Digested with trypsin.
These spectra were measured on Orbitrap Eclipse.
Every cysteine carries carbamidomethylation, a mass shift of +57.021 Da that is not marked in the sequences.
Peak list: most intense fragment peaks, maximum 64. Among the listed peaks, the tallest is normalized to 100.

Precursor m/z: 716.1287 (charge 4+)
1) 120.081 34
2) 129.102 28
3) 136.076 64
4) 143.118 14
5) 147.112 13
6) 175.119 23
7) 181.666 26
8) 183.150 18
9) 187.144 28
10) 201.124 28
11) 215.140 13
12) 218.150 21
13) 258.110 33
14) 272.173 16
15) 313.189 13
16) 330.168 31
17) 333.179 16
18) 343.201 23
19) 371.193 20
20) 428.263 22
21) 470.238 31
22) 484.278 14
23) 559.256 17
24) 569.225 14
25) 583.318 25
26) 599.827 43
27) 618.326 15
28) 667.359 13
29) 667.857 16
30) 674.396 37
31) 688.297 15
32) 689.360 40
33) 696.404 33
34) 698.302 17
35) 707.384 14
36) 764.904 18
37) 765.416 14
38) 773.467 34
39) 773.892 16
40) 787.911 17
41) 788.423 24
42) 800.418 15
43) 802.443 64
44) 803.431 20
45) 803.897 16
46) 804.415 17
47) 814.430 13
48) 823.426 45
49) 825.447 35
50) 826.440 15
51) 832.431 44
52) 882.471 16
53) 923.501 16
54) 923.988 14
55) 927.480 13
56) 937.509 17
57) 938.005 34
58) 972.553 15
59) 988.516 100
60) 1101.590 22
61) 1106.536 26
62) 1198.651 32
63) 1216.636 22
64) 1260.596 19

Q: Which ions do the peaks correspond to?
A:
147.11	y1
218.15	y2
333.18	y3
470.24	y4
583.32	y5
696.40	y6
825.45	y7
988.52	y8
1101.59	y9
1198.65	y10
599.83	y10^2+
764.90	y14^2+
814.43	y15^2+
258.11	b3
371.19	b4
484.28	b5
1106.54	b10
667.36	b12^2+
832.43	b16^2+
937.51	b18^2+
129.10	y1-H2O
201.12	y2-NH3
1216.64	b11-H2O
787.91	b15-H2O^2+
823.43	b16-H2O^2+
136.08	imm Y
667.86	b12^2+ 13C
938.01	b18^2+ 13C

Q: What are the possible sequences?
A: AADILKDESYKVTGTAPIYEILHDAK (0.99)
Probably co-isolated: RLVDLSDAGM[Oxidation]EGIVFVGVPR (3+, m/z 716.05): y1 175.12, y2 272.17, y4 428.26, y6 674.40, y7 773.47, b12 1260.60